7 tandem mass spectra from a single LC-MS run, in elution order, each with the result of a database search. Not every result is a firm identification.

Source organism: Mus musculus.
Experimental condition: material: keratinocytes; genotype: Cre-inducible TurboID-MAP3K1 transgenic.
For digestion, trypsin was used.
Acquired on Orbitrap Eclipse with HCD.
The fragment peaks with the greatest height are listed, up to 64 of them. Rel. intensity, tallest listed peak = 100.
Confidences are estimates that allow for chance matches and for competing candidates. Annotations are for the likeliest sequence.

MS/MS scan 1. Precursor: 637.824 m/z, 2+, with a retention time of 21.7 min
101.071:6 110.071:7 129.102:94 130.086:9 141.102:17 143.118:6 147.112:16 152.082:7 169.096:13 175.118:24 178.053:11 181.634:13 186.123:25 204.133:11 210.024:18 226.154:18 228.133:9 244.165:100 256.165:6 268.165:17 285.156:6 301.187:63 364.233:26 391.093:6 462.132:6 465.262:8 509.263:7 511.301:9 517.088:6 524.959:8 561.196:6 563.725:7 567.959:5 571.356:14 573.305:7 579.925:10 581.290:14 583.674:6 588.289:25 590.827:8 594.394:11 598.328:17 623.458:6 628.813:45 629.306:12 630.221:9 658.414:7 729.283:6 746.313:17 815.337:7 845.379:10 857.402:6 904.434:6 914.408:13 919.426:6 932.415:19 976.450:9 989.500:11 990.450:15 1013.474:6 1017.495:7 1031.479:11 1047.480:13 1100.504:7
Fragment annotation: y1-H2O = 129.10 | y1-NH3 = 130.09 | y1 = 147.11 | y2-H2O = 226.15 | y2 = 244.17 | y5-H2O^2 = 256.17 | b2-NH3 = 268.17 | DC[Carbamidomethyl]D internal = 391.09 | y10^2 = 588.29 | prec-H2O^2 = 628.81 | prec-NH3^2 = 629.31 | b6-NH3 = 729.28 | b6 = 746.31 | b7 = 845.38 | b8-H2O = 914.41 | y8 = 919.43 | b8 = 932.42 | y9 = 990.45 | b9-H2O = 1013.47 | b9 = 1031.48
Leading candidate: VK[Carbamidomethyl]ADC[Carbamidomethyl]DVSVPK
Confidence: 55%
Not ruled out: VKAD[Carbamidomethyl]C[Carbamidomethyl]DVSVPK (10%); VKADC[Carbamidomethyl]D[Carbamidomethyl]VSVPK (10%)
Same sequence; the site is what is uncertain.
Observed mass: 1273.633 Da

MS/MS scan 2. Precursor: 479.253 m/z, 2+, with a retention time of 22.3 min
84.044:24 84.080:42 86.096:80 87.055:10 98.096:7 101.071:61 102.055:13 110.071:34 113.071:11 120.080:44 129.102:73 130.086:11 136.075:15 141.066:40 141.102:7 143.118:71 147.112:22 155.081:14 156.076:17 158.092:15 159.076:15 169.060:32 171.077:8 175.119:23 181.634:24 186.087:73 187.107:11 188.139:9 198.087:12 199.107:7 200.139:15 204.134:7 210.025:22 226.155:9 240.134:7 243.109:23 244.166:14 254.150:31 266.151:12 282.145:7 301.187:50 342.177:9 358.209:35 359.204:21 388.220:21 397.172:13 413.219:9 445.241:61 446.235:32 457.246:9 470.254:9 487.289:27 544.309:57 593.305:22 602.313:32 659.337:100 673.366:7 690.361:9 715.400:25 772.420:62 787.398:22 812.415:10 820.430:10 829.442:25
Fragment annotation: no ion series assigned
Leading candidate: no confident match
Observed mass: 956.491 Da

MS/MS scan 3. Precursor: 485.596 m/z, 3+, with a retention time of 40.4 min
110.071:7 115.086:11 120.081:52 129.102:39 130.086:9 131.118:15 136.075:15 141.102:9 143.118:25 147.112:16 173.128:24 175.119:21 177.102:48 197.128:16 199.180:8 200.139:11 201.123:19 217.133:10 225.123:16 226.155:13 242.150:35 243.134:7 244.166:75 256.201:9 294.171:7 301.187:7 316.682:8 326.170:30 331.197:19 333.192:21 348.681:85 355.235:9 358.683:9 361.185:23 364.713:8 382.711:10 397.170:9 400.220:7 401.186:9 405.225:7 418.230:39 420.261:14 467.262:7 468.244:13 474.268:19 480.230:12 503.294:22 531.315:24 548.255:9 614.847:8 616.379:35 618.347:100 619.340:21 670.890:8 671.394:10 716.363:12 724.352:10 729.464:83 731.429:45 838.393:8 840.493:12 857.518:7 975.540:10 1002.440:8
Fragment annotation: F immonium = 120.08 | y1-H2O = 129.10 | y1-NH3 = 130.09 | y1 = 147.11 | a1 = 177.10 | y2-H2O = 226.16 | y2 = 244.17 | y3 = 331.20 | b2 = 333.19 | y4-H2O = 400.22 | y4 = 418.23 | b3 = 480.23 | y5 = 531.32 | y6 = 618.35 | b5 = 724.35 | y7 = 731.43 | y9 = 975.54
Leading candidate: [Carbamidomethyl]-FKM[Oxidation]PFLSISSPK
Confidence: 60%
Not ruled out: FK[Carbamidomethyl]M[Oxidation]PFLSISSPK (10%)
Same sequence; the site is what is uncertain.
Observed mass: 1453.766 Da

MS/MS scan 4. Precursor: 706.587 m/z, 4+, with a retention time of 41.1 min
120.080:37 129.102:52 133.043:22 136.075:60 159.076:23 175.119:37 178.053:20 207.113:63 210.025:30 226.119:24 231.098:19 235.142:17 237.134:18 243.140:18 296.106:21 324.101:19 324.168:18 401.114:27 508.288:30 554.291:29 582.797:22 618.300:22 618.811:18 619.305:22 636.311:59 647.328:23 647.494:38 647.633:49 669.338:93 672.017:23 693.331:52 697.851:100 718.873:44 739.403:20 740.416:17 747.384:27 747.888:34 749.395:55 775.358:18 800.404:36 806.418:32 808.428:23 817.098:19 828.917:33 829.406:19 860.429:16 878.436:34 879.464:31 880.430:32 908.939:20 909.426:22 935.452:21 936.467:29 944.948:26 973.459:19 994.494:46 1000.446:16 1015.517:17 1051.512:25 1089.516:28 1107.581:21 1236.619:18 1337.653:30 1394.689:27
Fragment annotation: no ion series assigned
Leading candidate: unknown
Observed mass: 2822.319 Da

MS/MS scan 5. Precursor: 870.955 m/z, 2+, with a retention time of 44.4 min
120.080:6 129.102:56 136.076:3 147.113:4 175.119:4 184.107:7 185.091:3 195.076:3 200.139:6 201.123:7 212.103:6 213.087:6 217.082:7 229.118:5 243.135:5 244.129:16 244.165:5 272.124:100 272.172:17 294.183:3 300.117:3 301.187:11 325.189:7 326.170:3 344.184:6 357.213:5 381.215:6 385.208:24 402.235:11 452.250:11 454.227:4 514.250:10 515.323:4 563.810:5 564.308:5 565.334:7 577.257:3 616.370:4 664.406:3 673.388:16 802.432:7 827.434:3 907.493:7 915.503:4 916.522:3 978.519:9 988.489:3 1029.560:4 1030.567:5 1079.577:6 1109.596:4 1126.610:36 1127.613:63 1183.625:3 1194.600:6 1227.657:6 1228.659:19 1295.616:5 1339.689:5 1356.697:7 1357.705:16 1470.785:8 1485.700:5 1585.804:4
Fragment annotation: a1 = 129.10 | y1 = 147.11 | PN-CO internal = 184.11 | DI-CO internal = 201.12 | PN internal = 212.10 | DI internal = 229.12 | IE internal = 243.14 | a2 = 244.13 | y2 = 244.17 | b2 = 272.12 | y3 = 301.19 | PNL internal = 325.19 | IET-H2O internal = 326.17 | IET internal = 344.18 | a3 = 357.21 | b3 = 385.21 | y4 = 402.24 | PNLE internal = 454.23 | b4 = 514.25 | y5 = 515.32 | y11^2 = 563.81 | y11^2+i = 564.31 | y6 = 616.37 | y7 = 673.39 | y8 = 802.43 | y10 = 1029.56 | y10+i = 1030.57 | y11 = 1126.61 | y12 = 1227.66 | y13 = 1356.70
Leading candidate: [Carbamidomethyl]-VDIETPNLEGTLTGPK
Confidence: 55%
Not ruled out: VD[Carbamidomethyl]IETPNLEGTLTGPK (20%)
Same sequence; the site is what is uncertain.
Observed mass: 1739.895 Da

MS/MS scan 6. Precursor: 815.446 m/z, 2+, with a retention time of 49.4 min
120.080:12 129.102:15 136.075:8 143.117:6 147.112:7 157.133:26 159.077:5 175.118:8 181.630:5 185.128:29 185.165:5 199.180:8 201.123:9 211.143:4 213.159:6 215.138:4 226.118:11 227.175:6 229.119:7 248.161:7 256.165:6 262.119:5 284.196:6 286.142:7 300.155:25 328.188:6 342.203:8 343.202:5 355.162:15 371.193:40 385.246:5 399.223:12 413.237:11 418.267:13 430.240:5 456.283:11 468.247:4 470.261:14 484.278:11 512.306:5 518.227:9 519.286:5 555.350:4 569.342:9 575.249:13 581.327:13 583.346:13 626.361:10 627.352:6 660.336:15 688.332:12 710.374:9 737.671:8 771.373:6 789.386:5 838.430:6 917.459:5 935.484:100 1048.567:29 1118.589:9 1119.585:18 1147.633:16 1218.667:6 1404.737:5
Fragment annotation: no ion series assigned
Leading candidate: unknown
Observed mass: 1628.877 Da

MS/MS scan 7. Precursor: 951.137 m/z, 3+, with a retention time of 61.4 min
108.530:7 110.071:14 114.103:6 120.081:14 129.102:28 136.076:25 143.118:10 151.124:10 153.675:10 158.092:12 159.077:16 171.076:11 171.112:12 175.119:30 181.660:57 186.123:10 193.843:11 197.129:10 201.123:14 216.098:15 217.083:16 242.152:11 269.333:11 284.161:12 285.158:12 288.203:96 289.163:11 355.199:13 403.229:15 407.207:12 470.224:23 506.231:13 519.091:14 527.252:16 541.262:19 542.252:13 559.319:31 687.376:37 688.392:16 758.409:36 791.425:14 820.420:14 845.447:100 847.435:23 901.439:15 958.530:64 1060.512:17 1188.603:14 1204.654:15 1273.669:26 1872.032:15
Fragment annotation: F immonium = 120.08 | GL-CO internal = 143.12 | y1-NH3 = 158.09 | a2 = 159.08 | P[Oxidation]G internal = 171.08 | GL internal = 171.11 | y1 = 175.12 | LS internal = 201.12 | SE internal = 217.08 | P[Oxidation]GL internal = 284.16 | QGV internal = 285.16 | y2 = 288.20 | P[Oxidation]GLA internal = 355.20 | y3 = 403.23 | b5 = 470.22 | b6 = 541.26 | y5 = 559.32 | y6 = 687.38 | y7 = 758.41 | y8 = 845.45 | y9 = 958.53 | y12 = 1273.67
Leading candidate: GEP[Oxidation]GLAGDSFLSSGSSISEVLSAQGVDLR
Confidence: 35%
Observed mass: 2850.389 Da